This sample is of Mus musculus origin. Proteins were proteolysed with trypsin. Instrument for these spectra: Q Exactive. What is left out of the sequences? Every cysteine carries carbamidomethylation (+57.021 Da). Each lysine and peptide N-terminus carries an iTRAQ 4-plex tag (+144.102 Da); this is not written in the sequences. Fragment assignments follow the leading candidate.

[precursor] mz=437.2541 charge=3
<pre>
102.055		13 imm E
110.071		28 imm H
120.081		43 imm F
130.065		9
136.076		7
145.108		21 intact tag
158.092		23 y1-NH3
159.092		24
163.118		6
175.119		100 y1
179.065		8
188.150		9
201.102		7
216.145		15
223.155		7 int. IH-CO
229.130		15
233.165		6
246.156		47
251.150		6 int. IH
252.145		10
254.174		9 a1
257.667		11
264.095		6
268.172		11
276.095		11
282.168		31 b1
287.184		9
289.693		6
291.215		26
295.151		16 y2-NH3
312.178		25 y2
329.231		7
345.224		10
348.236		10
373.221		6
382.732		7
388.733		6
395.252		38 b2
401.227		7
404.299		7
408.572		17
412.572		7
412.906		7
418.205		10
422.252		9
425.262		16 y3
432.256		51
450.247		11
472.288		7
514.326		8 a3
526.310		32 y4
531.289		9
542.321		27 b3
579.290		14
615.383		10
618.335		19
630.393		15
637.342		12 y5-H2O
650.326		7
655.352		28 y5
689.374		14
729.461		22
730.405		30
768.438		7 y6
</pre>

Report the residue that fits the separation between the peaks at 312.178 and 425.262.
Peak-to-peak difference 113.084; matches leucine or isoleucine (L/I), residue mass 113.084.

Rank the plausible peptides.
HIFIETIHR - confident, 99%

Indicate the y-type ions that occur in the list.
y1, y2, y3, y4, y5 and y6.